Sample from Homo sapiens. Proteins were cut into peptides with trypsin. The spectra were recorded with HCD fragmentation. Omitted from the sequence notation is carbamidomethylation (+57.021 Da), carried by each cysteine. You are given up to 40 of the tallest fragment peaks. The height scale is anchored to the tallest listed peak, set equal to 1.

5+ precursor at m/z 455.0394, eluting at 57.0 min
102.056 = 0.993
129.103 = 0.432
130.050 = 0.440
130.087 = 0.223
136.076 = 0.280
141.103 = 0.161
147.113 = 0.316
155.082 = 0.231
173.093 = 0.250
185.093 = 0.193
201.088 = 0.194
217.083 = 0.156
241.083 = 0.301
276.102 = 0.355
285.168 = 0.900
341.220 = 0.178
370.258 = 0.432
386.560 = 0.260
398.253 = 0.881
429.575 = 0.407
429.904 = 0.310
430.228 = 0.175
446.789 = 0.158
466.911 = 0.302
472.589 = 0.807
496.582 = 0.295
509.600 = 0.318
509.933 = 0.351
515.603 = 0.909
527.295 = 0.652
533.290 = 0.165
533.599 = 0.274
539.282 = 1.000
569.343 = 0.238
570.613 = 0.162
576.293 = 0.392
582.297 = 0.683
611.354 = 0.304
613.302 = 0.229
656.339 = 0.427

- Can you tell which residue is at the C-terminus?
  It is lysine (K).

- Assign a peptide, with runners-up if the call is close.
  1) RQLEEAEEEAQRANASRRK: firm, 99%

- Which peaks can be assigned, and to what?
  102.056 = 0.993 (E immonium)
129.103 = 0.432 (y1-H2O)
130.050 = 0.440 (?)
130.087 = 0.223 (y1-NH3)
136.076 = 0.280 (?)
141.103 = 0.161 (?)
147.113 = 0.316 (y1)
155.082 = 0.231 (?)
173.093 = 0.250 (internal-EA-CO)
185.093 = 0.193 (?)
201.088 = 0.194 (internal-EA)
217.083 = 0.156 (?)
241.083 = 0.301 (?)
276.102 = 0.355 (?)
285.168 = 0.900 (b2)
341.220 = 0.178 (?)
370.258 = 0.432 (a3)
386.560 = 0.260 (y10 3+)
398.253 = 0.881 (b3)
429.575 = 0.407 (y11 3+)
429.904 = 0.310 (?)
430.228 = 0.175 (?)
446.789 = 0.158 (?)
466.911 = 0.302 (?)
472.589 = 0.807 (y12 3+)
496.582 = 0.295 (?)
509.600 = 0.318 (?)
509.933 = 0.351 (?)
515.603 = 0.909 (y13 3+)
527.295 = 0.652 (b4)
533.290 = 0.165 (?)
533.599 = 0.274 (?)
539.282 = 1.000 (y14 3+)
569.343 = 0.238 (?)
570.613 = 0.162 (?)
576.293 = 0.392 (?)
582.297 = 0.683 (y15 3+)
611.354 = 0.304 (?)
613.302 = 0.229 (?)
656.339 = 0.427 (b5)

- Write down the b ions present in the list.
  b2, b3, b4 and b5.

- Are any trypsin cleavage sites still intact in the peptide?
  Yes: after R1, R12, R17 and R18 (4 in all).